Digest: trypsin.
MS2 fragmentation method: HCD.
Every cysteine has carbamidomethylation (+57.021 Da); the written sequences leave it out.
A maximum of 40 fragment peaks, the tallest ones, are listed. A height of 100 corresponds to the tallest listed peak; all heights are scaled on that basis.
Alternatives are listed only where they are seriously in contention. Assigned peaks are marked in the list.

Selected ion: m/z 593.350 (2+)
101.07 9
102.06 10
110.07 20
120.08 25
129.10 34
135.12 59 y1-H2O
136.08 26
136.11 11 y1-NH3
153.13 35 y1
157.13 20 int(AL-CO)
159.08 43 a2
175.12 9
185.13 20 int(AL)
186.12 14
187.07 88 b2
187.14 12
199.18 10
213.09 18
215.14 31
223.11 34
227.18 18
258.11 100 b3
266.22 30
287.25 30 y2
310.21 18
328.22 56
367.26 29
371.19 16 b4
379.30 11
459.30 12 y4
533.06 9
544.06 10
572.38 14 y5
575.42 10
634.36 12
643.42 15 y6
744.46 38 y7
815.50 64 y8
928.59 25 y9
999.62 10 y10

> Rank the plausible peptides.
DAALATALGDK[Label:13C(6)]K[Label:13C(6)], 99%

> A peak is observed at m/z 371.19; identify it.
The identity of the m/z 371.19 peak is b4: the first 4 residues (DAAL), charge 1+.

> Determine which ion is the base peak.
m/z 258.11 represents b3, namely the first 3 residues (DAA), charge 1+.

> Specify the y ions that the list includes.
y1, y2, y4, y5, y6, y7, y8, y9 and y10.